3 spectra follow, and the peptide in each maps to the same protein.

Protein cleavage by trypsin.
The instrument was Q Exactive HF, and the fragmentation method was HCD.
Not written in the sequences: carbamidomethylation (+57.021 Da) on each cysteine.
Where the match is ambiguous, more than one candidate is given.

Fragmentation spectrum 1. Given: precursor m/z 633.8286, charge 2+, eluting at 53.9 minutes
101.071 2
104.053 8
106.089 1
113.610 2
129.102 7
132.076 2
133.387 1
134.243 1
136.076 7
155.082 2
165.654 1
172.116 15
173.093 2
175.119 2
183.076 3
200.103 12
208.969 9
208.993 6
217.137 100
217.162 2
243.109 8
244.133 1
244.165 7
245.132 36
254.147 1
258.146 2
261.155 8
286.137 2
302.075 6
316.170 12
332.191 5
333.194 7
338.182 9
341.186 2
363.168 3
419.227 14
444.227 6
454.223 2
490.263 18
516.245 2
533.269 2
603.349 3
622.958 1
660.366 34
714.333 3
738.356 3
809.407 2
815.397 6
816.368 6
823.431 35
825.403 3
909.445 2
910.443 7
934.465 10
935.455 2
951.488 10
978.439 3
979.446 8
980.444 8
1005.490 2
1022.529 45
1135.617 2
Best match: MIAQYGIASANK
ID confidence: 0.99
Other contenders: none found
What each peak is: 217.137 (a2), 1022.529 (y10), 245.132 (b2), 823.431 (y8), 660.366 (y7), 490.263 (y5), 419.227 (y4), 200.103 (int(AQ)), 316.170 (b3), 951.488 (y9), 934.465 (y9-NH3), 261.155 (y2), 104.053 (imm M), 136.076 (imm Y), 129.102 (y1-H2O), 444.227 (b4), 332.191 (y3), 603.349 (y6), 363.168 (int(AQY)), 1005.490 (y10-NH3), 101.071 (imm Q), 1135.617 (y11), 935.455 (b9), 244.133 (y2-NH3)

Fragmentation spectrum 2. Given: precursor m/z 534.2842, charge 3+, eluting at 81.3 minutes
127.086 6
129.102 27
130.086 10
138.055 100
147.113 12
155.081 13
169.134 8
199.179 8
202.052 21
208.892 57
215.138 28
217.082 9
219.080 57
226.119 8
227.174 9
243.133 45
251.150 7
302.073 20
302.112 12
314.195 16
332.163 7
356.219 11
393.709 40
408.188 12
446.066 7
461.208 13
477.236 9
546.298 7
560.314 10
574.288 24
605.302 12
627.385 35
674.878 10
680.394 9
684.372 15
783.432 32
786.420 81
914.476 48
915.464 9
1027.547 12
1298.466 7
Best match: AM[+15.9949]LELLGAPEHLYK
ID confidence: 0.99
Other contenders: none found
What each peak is: 786.420 (y6), 219.080 (b2), 914.476 (y8), 393.709 (y6^2), 129.102 (y1-H2O), 574.288 (b5), 461.208 (b4), 155.081 (b2-CH4SO), 147.113 (y1), 1027.547 (y9), 356.219 (int(LEL)), 560.314 (y4), 130.086 (y1-NH3), 680.394 (b7-CH4SO), 226.119 (int(GAP)), 332.163 (b3), 546.298 (a5)

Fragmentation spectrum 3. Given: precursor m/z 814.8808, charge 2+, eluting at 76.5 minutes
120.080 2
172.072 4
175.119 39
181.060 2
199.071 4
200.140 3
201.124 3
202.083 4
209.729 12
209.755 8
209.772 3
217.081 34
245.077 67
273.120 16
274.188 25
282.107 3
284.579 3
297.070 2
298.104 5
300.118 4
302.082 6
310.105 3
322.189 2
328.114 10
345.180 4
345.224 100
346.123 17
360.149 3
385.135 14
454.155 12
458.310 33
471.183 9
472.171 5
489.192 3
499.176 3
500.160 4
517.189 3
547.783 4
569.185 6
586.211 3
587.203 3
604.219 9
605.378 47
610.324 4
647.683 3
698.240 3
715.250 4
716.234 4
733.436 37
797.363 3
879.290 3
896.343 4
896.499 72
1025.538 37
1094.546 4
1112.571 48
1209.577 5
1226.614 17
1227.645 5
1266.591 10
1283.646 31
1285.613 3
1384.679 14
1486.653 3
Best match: DETGNSEYQFIAVR
ID confidence: 0.99
Other contenders: none found
What each peak is: 345.224 (y3), 896.499 (y7), 245.077 (b2), 1112.571 (y9), 605.378 (y5), 175.119 (y1), 1025.538 (y8), 733.436 (y6), 217.081 (a2), 458.310 (y4), 1283.646 (y11), 274.188 (y2), 346.123 (b3), 1226.614 (y10), 273.120 (int(TGN)), 1384.679 (y12), 385.135 (b4-H2O), 328.114 (b3-H2O), 604.219 (b6), 1209.577 (y10-NH3), 547.783 (y9-H2O^2), 716.234 (b7-NH3), 500.160 (b5-NH3), 715.250 (b7-H2O), 172.072 (int(GN)), 202.083 (int(NS)), 489.192 (a5), 586.211 (b6-H2O), 499.176 (b5-H2O), 360.149 (int(TGNS)), 879.290 (b8-NH3), 517.189 (b5), 120.080 (imm F)

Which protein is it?
NH(3)-dependent NAD(+) synthetase (nadE, A0A3Q8CX52, Liquorilactobacillus hordei).

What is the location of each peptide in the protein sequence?
DETGNSEYQFIAVR (70-83), MIAQYGIASANK (144-155), AMLELLGAPEHLYK (195-208).

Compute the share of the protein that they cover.
Sequence coverage is 15% (40 of 275 residues).